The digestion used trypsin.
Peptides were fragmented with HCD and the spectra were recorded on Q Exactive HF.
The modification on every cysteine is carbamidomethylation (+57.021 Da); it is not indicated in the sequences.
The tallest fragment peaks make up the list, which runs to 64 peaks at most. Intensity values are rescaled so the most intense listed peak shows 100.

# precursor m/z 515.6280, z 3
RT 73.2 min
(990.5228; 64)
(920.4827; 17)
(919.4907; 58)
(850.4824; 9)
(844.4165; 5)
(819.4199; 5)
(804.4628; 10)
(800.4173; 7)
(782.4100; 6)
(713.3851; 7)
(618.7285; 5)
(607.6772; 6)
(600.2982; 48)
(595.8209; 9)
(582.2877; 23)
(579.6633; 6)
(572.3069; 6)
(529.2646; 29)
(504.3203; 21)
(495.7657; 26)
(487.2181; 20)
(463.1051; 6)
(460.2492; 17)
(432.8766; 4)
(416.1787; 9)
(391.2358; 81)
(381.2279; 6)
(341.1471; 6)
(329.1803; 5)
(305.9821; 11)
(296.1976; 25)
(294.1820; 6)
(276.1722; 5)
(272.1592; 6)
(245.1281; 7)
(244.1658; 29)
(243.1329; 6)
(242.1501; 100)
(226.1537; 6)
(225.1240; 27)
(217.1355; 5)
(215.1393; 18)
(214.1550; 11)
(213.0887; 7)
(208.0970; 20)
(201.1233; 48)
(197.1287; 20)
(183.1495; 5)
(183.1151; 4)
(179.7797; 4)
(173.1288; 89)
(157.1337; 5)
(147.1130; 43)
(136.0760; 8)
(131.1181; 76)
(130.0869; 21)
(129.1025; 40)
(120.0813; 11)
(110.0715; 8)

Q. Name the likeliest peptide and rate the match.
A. {"LQISIAN(deam)GDKIPFK": "confident, 99%"}

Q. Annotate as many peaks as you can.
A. 120.0813 (imm F); 129.1025 (y1-H2O); 130.0869 (y1-NH3); 147.1130 (y1); 173.1288 (internal IS-CO); 183.1151 (internal IS-H2O); 201.1233 (internal IS); 214.1550 (a2); 217.1355 (internal PF-CO); 225.1240 (b2-NH3); 242.1501 (b2); 245.1281 (internal PF); 272.1592 (internal SIA); 276.1722 (y2-H2O); 294.1820 (y2); 329.1803 (internal QIS); 391.2358 (y3); 416.1787 (internal N(deam)GDK); 460.2492 (y8^2+); 495.7657 (y9^2+); 504.3203 (y4); 595.8209 (y11^2+); 804.4628 (y7); 919.4907 (y8); 990.5228 (y9)

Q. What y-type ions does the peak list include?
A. y1, y2, y3, y4, y7, y8, y9 and y11.

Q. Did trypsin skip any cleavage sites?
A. After K10; 1 in total.